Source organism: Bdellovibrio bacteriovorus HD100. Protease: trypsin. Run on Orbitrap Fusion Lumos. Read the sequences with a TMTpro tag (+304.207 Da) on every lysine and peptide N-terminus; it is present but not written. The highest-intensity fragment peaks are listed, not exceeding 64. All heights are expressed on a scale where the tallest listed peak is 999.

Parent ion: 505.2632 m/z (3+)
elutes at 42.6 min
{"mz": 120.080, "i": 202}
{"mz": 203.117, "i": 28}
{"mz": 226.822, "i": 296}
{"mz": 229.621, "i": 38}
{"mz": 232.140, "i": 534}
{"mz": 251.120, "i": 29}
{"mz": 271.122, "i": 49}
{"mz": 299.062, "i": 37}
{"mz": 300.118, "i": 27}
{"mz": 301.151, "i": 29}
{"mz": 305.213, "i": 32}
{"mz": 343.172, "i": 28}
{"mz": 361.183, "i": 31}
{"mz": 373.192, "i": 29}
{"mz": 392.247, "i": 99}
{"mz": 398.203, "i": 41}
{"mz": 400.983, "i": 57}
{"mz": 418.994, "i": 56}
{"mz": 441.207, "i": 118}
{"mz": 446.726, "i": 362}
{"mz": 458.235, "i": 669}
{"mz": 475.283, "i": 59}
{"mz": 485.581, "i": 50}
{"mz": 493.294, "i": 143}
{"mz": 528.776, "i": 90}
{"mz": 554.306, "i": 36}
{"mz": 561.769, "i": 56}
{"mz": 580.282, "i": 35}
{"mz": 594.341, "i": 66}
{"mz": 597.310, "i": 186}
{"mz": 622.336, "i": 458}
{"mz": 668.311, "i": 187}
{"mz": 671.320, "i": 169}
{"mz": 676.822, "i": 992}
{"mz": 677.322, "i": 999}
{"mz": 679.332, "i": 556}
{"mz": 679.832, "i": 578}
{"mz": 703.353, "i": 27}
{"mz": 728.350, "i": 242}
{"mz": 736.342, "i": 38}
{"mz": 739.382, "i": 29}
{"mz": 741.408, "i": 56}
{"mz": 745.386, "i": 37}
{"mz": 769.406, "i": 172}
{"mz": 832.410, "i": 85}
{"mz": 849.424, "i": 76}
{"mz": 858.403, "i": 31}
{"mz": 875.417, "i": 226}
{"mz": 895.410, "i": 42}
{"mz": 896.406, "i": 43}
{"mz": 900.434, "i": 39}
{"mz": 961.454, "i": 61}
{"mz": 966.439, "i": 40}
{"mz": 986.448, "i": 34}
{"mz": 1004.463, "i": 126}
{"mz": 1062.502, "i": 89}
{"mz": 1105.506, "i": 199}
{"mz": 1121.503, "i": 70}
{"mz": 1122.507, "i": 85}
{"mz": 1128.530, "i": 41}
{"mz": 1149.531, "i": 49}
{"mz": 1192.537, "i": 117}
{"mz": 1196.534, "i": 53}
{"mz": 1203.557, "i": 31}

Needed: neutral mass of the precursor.
1512.768 Da, from (m/z − 1.00728) × 3.

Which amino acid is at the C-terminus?
Arginine (R)

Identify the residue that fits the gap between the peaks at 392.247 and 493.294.
A difference of 101.047 is observed; it matches threonine (T), residue mass 101.048.

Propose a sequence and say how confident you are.
STEFMRPEGR (confidence 99%)

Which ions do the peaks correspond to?
120.08 = imm F | 229.62 = y4++ | 232.14 = y2 | 305.21 = tag ion | 343.17 = y3-H2O | 361.18 = y3 | 373.19 = y6++ | 392.25 = b1 | 441.21 = y4-NH3 | 446.73 = y7++ | 458.24 = y4 | 475.28 = b2-H2O | 493.29 = b2 | 528.78 = b6++ | 561.77 = y9++ | 594.34 = a3 | 597.31 = y5-NH3 | 622.34 = b3 | 728.35 = y6-NH3 | 741.41 = a4 | 769.41 = b4 | 875.42 = y7-NH3 | 1004.46 = y8-NH3 | 1105.51 = y9-NH3

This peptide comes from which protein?
ATP-dependent 6-phosphofructokinase (pfkA, Q6MI00), residues 80 to 89.

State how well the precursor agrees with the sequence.
The calculated m/z equals 505.2633; accordingly, the error equals -0.1 ppm.

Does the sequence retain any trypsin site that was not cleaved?
Missed cleavages: none.